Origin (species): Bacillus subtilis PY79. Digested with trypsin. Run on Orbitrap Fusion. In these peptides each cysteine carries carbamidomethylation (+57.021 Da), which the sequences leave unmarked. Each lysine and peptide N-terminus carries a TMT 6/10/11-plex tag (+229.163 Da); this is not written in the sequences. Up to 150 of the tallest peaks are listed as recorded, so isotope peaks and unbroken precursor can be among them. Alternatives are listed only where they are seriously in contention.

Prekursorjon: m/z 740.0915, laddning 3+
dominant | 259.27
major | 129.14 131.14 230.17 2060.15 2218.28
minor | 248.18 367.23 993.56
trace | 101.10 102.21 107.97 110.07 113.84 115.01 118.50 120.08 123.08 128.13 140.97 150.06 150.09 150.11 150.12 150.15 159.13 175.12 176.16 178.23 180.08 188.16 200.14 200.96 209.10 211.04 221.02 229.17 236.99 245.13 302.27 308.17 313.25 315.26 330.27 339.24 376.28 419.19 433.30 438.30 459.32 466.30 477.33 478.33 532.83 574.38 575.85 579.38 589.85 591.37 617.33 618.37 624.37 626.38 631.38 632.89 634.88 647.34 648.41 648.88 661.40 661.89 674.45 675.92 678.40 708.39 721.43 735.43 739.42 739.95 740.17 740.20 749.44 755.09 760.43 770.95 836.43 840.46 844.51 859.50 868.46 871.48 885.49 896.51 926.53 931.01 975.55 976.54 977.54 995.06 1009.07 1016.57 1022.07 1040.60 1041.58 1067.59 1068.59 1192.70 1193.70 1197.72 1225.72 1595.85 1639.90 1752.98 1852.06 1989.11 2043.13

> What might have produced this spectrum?
HVLCEKPFASNTK (prob. 99%)

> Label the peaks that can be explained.
H immonium 110.07
F immonium 120.08
reporter 128.13
reporter 129.14
reporter 131.14
intact tag 230.17
a1 339.24
b1 367.23
y1 376.28
a2 438.30
y2-H2O 459.32
b2 466.30
y2 477.33
y2 isotope 478.33
b3 579.38
y3 591.37
int(CEK) 647.34
b7^2 661.89
y8^2 675.92
y4 678.40
b8^2 735.43
y5 749.44
int(LCEK) 760.43
b9^2 770.95
a5 840.46
b5 868.46
b11^2 871.48
y6 896.51
y12^2 926.53
y7-H2O 975.55
y7-NH3 976.54
y7-NH3 isotope 977.54
y7 993.56
a6 1197.72
b6 1225.72
y10 1639.90
y11 1752.98
y12 1852.06
precursor 2218.28